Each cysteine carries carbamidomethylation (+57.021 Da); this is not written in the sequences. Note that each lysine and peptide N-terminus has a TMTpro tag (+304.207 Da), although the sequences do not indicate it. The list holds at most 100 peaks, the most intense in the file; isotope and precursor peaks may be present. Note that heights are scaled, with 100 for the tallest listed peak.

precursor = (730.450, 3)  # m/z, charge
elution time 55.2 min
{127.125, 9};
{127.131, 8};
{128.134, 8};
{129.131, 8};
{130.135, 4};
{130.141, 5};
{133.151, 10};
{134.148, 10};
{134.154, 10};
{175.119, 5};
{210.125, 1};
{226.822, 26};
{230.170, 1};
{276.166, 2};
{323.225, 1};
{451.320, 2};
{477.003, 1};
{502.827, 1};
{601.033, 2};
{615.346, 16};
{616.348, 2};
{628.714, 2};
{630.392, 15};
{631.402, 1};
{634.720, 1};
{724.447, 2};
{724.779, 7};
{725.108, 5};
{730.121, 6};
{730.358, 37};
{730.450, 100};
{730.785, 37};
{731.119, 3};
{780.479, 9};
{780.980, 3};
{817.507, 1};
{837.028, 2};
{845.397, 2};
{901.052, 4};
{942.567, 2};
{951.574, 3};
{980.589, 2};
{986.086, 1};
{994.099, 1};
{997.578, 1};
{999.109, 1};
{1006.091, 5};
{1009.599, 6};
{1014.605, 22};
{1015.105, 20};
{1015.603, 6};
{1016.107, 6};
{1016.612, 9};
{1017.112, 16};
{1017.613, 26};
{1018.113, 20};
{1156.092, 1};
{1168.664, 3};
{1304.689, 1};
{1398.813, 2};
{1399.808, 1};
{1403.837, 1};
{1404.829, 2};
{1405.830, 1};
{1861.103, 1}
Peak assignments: 175.119 [y1] | 630.392 [y5] | 1168.664 [y10] | 780.479 [b8²⁺] | 837.028 [b9²⁺] | 901.052 [b10²⁺] | 951.574 [b11²⁺] | 502.827 [b3-NH3²⁺] | 942.567 [b11-H2O²⁺] | 999.109 [b12-H2O²⁺] | 724.447 [precursor-H2O³⁺] | 724.779 [precursor-NH3³⁺] | 730.450 [precursor³⁺] | 127.125 [reporter ion] | 127.131 [reporter ion] | 128.134 [reporter ion] | 129.131 [reporter ion] | 130.135 [reporter ion] | 130.141 [reporter ion] | 133.151 [reporter ion] | 134.148 [reporter ion] | 134.154 [reporter ion] | 725.108 [precursor-NH3³⁺ iso1] | 730.785 [precursor³⁺ iso1] | 731.119 [precursor³⁺ iso2] | 780.980 [b8²⁺ iso1]
Top hit: KQRPVNLDLQTIR
ID confidence: 0.99
Other possibilities: none
Modifications: only the fixed ones
Molecular formula: C84[13C]14H171N25[15N]4O26
Theoretical neutral mass: 2188.3301 Da
Share of listed intensity explained: 52%
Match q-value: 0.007

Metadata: The protease here was trypsin. Spectrometer: Orbitrap Fusion Lumos.